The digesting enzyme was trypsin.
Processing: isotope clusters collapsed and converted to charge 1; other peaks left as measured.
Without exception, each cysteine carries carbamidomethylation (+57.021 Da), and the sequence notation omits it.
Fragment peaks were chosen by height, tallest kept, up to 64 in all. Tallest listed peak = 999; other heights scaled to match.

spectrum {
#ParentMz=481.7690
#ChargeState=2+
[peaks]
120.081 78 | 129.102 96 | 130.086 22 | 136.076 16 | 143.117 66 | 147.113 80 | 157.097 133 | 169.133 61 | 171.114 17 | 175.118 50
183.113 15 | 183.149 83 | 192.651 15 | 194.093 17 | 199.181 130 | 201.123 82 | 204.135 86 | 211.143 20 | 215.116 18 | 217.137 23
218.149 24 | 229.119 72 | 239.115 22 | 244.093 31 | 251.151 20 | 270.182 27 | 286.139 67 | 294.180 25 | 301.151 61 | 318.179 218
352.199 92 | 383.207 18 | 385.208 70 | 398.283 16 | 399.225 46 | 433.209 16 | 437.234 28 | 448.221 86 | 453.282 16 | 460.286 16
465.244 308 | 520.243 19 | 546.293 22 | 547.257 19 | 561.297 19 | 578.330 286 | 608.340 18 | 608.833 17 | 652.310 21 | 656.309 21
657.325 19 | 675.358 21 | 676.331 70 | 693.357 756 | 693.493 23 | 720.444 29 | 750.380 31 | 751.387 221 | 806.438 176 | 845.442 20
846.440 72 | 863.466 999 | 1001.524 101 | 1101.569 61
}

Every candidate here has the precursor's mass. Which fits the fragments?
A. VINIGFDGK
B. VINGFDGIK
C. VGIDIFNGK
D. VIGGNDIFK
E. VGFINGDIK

C fits best. Looking at matched b and y ions, we get 4 for A, 3 for B, 11 for C, 6 for D and 5 for E.

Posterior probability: 0.99
Peak assignments:
y1 147.11
y2 204.14
y3 318.18
y4 465.24
y5 578.33
y6 693.36
y7 806.44
y8 863.47
b2 157.10
b3 270.18
b4 385.21
y1-NH3 130.09
y3-NH3 301.15
y4-NH3 448.22
y6-NH3 676.33
y8-NH3 846.44
a2 129.10
GI-CO internal 143.12
GI internal 171.11
ID-CO internal 201.12
ID internal 229.12
GID internal 286.14
GIDI internal 399.23
F immonium 120.08